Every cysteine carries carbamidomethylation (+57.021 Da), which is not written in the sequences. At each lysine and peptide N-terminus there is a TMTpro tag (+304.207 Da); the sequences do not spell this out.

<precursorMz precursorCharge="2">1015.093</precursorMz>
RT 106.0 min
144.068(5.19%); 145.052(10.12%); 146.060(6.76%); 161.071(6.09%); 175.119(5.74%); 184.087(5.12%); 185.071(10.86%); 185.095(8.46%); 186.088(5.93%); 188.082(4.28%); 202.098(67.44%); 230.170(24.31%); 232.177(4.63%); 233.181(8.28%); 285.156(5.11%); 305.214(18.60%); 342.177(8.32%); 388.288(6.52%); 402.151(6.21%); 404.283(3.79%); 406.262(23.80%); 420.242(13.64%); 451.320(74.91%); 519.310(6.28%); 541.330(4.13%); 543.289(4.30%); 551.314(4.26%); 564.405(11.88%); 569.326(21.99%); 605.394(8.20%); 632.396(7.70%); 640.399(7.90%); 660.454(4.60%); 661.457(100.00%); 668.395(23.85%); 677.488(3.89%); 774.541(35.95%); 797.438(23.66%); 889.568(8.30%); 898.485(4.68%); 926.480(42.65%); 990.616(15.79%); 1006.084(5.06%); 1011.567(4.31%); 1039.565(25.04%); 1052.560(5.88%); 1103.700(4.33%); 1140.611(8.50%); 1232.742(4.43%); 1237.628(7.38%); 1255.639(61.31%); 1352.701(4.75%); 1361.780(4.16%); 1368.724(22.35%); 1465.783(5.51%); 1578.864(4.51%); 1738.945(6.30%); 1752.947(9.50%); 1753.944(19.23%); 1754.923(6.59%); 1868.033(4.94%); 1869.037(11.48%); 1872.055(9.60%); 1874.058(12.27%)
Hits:
- DVLGTFDTAQIIK (50%)
- DVIGTFDTAQIIK (50%)
The I/L forms fit the peaks equally well.
Measured neutral mass: 2028.171 Da
Matched peaks (top candidate):
144.068(5.19%) [n/a]; 145.052(10.12%) [n/a]; 146.060(6.76%) [n/a]; 161.071(6.09%) [n/a]; 175.119(5.74%) [n/a]; 184.087(5.12%) [n/a]; 185.071(10.86%) [n/a]; 185.095(8.46%) [n/a]; 186.088(5.93%) [n/a]; 188.082(4.28%) [n/a]; 202.098(67.44%) [n/a]; 230.170(24.31%) [n/a]; 232.177(4.63%) [n/a]; 233.181(8.28%) [n/a]; 285.156(5.11%) [n/a]; 305.214(18.60%) [tag ion]; 342.177(8.32%) [n/a]; 388.288(6.52%) [n/a]; 402.151(6.21%) [n/a]; 404.283(3.79%) [n/a]; 406.262(23.80%) [n/a]; 420.242(13.64%) [b1]; 451.320(74.91%) [y1]; 519.310(6.28%) [b2]; 541.330(4.13%) [n/a]; 543.289(4.30%) [n/a]; 551.314(4.26%) [n/a]; 564.405(11.88%) [y2]; 569.326(21.99%) [n/a]; 605.394(8.20%) [n/a]; 632.396(7.70%) [b3]; 640.399(7.90%) [n/a]; 660.454(4.60%) [n/a]; 661.457(100.00%) [n/a]; 668.395(23.85%) [n/a]; 677.488(3.89%) [y3]; 774.541(35.95%) [n/a]; 797.438(23.66%) [n/a]; 889.568(8.30%) [n/a]; 898.485(4.68%) [n/a]; 926.480(42.65%) [n/a]; 990.616(15.79%) [n/a]; 1006.084(5.06%) [parent-H2O++]; 1011.567(4.31%) [n/a]; 1039.565(25.04%) [n/a]; 1052.560(5.88%) [b7]; 1103.700(4.33%) [n/a]; 1140.611(8.50%) [n/a]; 1232.742(4.43%) [n/a]; 1237.628(7.38%) [n/a]; 1255.639(61.31%) [n/a]; 1352.701(4.75%) [b10]; 1361.780(4.16%) [n/a]; 1368.724(22.35%) [n/a]; 1465.783(5.51%) [b11]; 1578.864(4.51%) [b12]; 1738.945(6.30%) [n/a]; 1752.947(9.50%) [n/a]; 1753.944(19.23%) [n/a]; 1754.923(6.59%) [n/a]; 1868.033(4.94%) [n/a]; 1869.037(11.48%) [n/a]; 1872.055(9.60%) [n/a]; 1874.058(12.27%) [n/a]

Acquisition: The sample: organism: Homo sapiens; influenza A virus; strain: A549; material: cells; fraction: F14. Protease for the digest: trypsin. Fragmentation: HCD.